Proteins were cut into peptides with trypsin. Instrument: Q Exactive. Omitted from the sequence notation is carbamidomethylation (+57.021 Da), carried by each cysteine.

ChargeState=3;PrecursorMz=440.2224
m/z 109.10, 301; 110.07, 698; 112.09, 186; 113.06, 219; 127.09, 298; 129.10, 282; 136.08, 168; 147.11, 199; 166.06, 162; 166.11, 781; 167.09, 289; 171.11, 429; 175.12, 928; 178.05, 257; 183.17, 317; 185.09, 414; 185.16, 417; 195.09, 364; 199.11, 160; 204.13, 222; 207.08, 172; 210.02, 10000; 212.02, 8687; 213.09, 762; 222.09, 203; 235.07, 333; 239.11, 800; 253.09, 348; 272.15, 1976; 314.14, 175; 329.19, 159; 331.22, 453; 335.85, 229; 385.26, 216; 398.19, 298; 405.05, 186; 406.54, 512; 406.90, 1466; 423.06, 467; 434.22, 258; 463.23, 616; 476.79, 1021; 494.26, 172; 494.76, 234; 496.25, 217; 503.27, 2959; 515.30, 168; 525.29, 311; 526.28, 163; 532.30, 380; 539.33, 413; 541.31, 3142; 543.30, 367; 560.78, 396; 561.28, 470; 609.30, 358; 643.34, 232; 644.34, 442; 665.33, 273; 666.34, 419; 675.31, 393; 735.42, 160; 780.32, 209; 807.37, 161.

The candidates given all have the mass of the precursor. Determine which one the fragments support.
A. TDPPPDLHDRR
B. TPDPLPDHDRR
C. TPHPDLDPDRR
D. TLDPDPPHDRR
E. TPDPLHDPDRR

Candidate E. Matched b and y ions by option: 6 for A, 9 for B, 8 for C, 4 for D and 11 for E.

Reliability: confident, 99%
Ion assignments:
175.12,y1
331.22,y2
166.11,y2(2+)
543.30,y4
272.15,y4(2+)
398.19,y6(2+)
503.27,y8(2+)
335.85,y8(3+)
560.78,y9(2+)
609.30,y10(2+)
406.54,y10(3+)
199.11,b2
314.14,b3
525.29,y4-18
526.28,y4-17
494.26,y8-18(2+)
494.76,y8-17(2+)
171.11,a2
434.22,precursor-18(3+)
463.23,int(DPLH)
675.31,int(PDPLHD)
110.07,imm. H
112.09,imm. R-17
561.28,y9(2+) isotope